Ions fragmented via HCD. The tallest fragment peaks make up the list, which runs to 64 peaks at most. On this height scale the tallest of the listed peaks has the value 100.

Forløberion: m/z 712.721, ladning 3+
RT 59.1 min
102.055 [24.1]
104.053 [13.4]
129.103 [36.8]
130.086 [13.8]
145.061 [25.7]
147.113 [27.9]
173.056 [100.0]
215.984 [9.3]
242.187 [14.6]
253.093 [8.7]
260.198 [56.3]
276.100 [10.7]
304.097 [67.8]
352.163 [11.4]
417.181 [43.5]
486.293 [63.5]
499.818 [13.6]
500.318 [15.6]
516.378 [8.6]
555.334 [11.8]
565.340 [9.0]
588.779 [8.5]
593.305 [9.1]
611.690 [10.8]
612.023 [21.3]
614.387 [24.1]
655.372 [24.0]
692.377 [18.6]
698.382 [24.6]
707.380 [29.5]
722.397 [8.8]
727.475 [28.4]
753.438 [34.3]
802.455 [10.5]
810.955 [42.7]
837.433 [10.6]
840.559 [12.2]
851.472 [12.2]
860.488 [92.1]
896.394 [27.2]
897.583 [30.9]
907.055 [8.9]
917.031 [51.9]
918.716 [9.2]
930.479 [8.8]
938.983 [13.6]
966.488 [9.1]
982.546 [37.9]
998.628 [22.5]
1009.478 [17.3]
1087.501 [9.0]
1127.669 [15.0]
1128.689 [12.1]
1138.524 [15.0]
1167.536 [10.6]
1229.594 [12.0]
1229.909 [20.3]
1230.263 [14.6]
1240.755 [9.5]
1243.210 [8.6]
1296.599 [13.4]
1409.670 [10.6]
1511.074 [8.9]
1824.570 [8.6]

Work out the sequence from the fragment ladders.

At charge 3+, a precursor m/z of 712.721 gives a neutral mass of 2135.141 Da.

The y ladder begins at 19.018 (water plus a proton) and is read from the C-terminus:
y1 147.113: +128.095 = K
y2 260.198: +113.085 = L/I
y4 486.293: +226.095 = a gap, perhaps E + P
y5 614.387: +128.094 = K
y6 727.475: +113.088 = L/I
y7 840.559: +113.084 = L/I
y8 897.583: +57.024 = G
y9 998.628: +101.045 = T
y10 1127.669: +129.041 = E
y11 1240.755: +113.086 = L/I
Taking the last y ion from MH+ leaves 895.39 = an unread stretch

b ladder from the N-terminus, baseline proton = 1.007:
b(n) 173.056: +172.049 = a gap, perhaps D + G
b(n) 304.097: +131.041 = M
b(n) 417.181: +113.084 = L/I
b(n) 896.394: +479.213 = an unread stretch
b(n) 1009.478: +113.084 = L/I
b(n) 1138.524: +129.046 = E
b(n) 1296.599: +158.075 = a gap, perhaps A + S, or G + T
b(n) 1409.670: +113.071 = L/I

Together the steps give <gap 172.049>ML<gap 479.213>LETGLLK<gap 226.095>LK, with each open stretch written as its mass. Leu and Ile weigh the same, so both are written L.

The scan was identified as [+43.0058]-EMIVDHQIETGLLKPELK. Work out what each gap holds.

172.049 Da is [+43.0058]-E, whose residues add up to 172.048.
479.213 Da is VDHQ, whose residues add up to 479.213.
226.095 Da is PE, whose residues add up to 226.095.
Whole peptide: calculated 2135.130 Da, measured 2135.141.

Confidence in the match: near certain
Ions assigned: 102.06 [imm. E], 104.05 [imm. M], 129.10 [y1-H2O], 130.09 [y1-NH3], 145.06 [a1], 147.11 [y1], 173.06 [b1], 242.19 [y2-H2O], 253.09 [internal DH], 260.20 [y2], 276.10 [a2], 304.10 [b2], 352.16 [internal VDH], 417.18 [b3], 486.29 [y4], 499.82 [y9^2], 500.32 [y9^2 iso1], 555.33 [y10-H2O^2], 611.69 [y16^3], 612.02 [y16^3 iso1], 614.39 [y5], 655.37 [y17^3], 727.48 [y6], 753.44 [y13^2], 810.96 [y14^2], 840.56 [y7], 860.49 [y15^2], 896.39 [b7], 897.58 [y8], 917.03 [y16^2], 938.98 [b16^2], 982.55 [y17^2], 998.63 [y9], 1009.48 [b8], 1127.67 [y10], 1138.52 [b9], 1240.76 [y11], 1296.60 [b11], 1409.67 [b12]